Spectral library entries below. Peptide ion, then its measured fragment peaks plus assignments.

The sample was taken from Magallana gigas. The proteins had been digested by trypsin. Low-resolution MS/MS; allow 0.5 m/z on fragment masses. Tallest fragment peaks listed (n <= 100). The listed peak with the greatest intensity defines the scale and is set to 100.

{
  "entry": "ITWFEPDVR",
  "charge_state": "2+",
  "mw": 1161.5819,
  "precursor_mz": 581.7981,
  "peak_list": [[187.08, 3, "a2"], [215.14, 8, "b2"], [216.03, 2], [234.27, 2], [274.22, 19, "y2"], [275.28, 2], [288.22, 3], [306.24, 2], [334.24, 4], [372.47, 3], [383.28, 17, "b3-H2O"], [384.34, 3, "b3-H2O M+1"], [391.30, 2], [401.28, 5, "b3"], [433.26, 2], [435.26, 4], [441.38, 2], [447.44, 2], [463.28, 4], [464.42, 2], [466.39, 20], [467.28, 2], [469.37, 2], [474.89, 100, "y7^2"], [477.03, 2], [486.30, 37, "y4"], [487.25, 6, "y4 M+1"], [488.39, 2], [499.56, 3], [504.49, 2], [509.19, 2], [510.67, 2], [511.38, 2], [514.82, 3], [520.25, 6], [521.29, 2], [525.41, 16, "y8^2"], [530.32, 4, "b4-H2O"], [533.76, 3], [542.49, 2], [545.59, 4], [546.24, 5], [547.27, 4], [548.25, 13, "b4"], [549.21, 3, "b4 M+1"], [550.33, 3], [552.55, 3], [559.26, 3], [560.95, 2], [563.20, 4], [564.29, 10], [565.29, 3], [566.57, 3], [569.39, 2], [570.09, 2], [571.35, 2], [572.64, 45, "parent-H2O^2"], [573.38, 12], [574.38, 2], [615.33, 32, "y5"], [616.28, 10, "y5 M+1"], [646.41, 3], [649.45, 4], [650.55, 6], [651.48, 3], [659.32, 9, "b5-H2O"], [660.47, 4, "b5-H2O M+1"], [675.32, 5], [676.51, 2], [677.37, 18, "b5"], [678.38, 7, "b5 M+1"], [685.70, 3], [698.64, 3], [699.65, 2], [704.15, 2], [706.13, 2], [707.53, 2], [714.68, 7], [715.51, 3], [717.57, 3], [724.66, 2], [740.80, 2], [745.68, 2], [749.50, 2], [757.55, 2], [762.42, 43, "y6"], [763.45, 15, "y6 M+1"], [764.51, 3], [765.60, 4], [779.05, 2], [780.50, 3], [803.41, 5], [889.40, 11, "b7"], [890.51, 4, "b7 M+1"], [902.48, 6], [948.44, 43, "y7"], [949.45, 17, "y7 M+1"], [988.60, 3, "b8"], [998.58, 2], [1049.49, 3, "y8"]]
}
Probability correct: 99%

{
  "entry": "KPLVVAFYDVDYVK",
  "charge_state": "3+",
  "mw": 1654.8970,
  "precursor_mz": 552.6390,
  "peak_list": [[200.15, 3], [228.17, 5], [364.59, 2], [369.92, 2], [378.25, 4], [379.05, 2], [409.36, 2, "y3"], [438.29, 5], [446.02, 9], [451.46, 21], [452.37, 2], [455.59, 2], [460.03, 13, "b8^2"], [487.36, 3], [494.45, 3], [496.43, 6], [503.54, 7], [504.39, 2], [514.52, 2], [515.93, 3], [517.48, 18, "b9^2"], [518.44, 4], [520.62, 4], [524.57, 17, "y4 or y8^2"], [525.37, 12], [526.68, 5], [529.50, 2], [530.56, 2], [531.74, 4], [532.44, 4], [534.44, 3], [535.36, 9], [536.32, 5], [537.33, 6], [538.27, 5], [540.68, 8], [541.66, 5], [542.79, 3], [543.92, 12], [544.85, 12], [546.69, 5], [565.42, 2], [566.61, 3], [567.51, 2], [568.55, 11], [586.89, 3], [587.97, 3], [594.47, 2], [602.71, 3], [608.44, 14, "b6"], [609.51, 6, "b6 M+1"], [610.39, 3], [612.99, 3], [618.09, 5], [623.49, 14, "y5"], [624.47, 9], [625.63, 3], [627.18, 3], [636.57, 6], [638.32, 3], [648.42, 3], [650.16, 3], [654.51, 2], [655.38, 4], [656.45, 3], [657.52, 2], [661.66, 100], [663.13, 3], [665.39, 4], [666.52, 3], [667.45, 2], [670.38, 3], [673.80, 5], [674.55, 3], [675.64, 2], [679.27, 3], [682.60, 3], [686.13, 8], [687.14, 4], [705.65, 4], [706.50, 4], [714.51, 6], [715.55, 4], [716.46, 2], [722.59, 3], [723.80, 11], [730.36, 2], [736.59, 3], [738.43, 20, "y6"], [739.43, 9, "y6 M+1"], [740.43, 2], [741.78, 3], [743.50, 4], [754.84, 2], [755.63, 22, "b7 or b13^2"], [756.56, 10], [851.48, 6], [901.47, 10, "y7"], [902.47, 6, "y7 M+1"], [906.34, 2]]
}
Probability correct: 99%

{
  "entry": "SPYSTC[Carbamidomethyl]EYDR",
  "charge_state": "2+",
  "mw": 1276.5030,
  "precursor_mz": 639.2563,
  "peak_list": [[265.18, 4], [266.19, 4], [330.30, 9, "b3-H2O"], [334.33, 3], [348.28, 13, "b3"], [373.35, 5], [374.34, 4], [378.31, 8], [379.32, 10], [391.44, 7], [392.21, 3], [393.27, 5], [413.33, 8], [417.30, 5, "b4-H2O"], [422.38, 4], [435.31, 8], [436.30, 4], [446.36, 4], [447.27, 5], [453.27, 7, "y3"], [458.41, 3], [463.28, 3], [464.28, 9], [474.30, 4], [491.31, 4], [492.35, 8], [500.39, 5], [518.28, 7, "b5-H2O"], [519.34, 4], [522.25, 5], [523.33, 22], [524.28, 5], [526.32, 4], [529.44, 6], [534.35, 13], [538.21, 6], [540.22, 4], [541.37, 3], [543.49, 5], [546.58, 7], [547.38, 25, "y8^2"], [552.35, 4], [559.49, 3], [568.50, 4], [573.63, 3], [574.35, 3], [575.39, 3], [577.52, 4], [582.35, 10, "y4"], [583.38, 3, "y4 M+1"], [585.56, 6], [586.58, 11], [587.39, 7], [589.42, 6], [594.37, 7], [595.64, 28], [596.28, 15], [598.48, 4], [603.27, 11], [604.22, 13], [605.40, 4], [606.45, 7], [607.46, 7], [608.47, 5], [610.45, 5], [611.52, 4], [612.60, 8], [615.45, 3], [616.90, 3], [617.88, 5], [620.38, 23], [621.41, 100], [622.37, 25], [624.07, 7], [625.21, 4], [626.33, 5], [627.22, 8], [627.84, 5], [629.65, 21], [630.49, 65, "parent-H2O^2"], [631.64, 4], [656.21, 3], [742.37, 31, "y5"], [743.43, 12, "y5 M+1"], [766.33, 4], [779.47, 5], [825.41, 7], [826.45, 3], [843.36, 33, "y6"], [844.36, 11, "y6 M+1"], [852.10, 8], [878.34, 4], [894.27, 8], [895.39, 4], [912.25, 4], [930.39, 53, "y7"], [931.41, 23, "y7 M+1"], [1093.43, 18, "y8"], [1094.42, 11, "y8 M+1"], [1103.35, 7, "b9"]]
}
Probability correct: 99%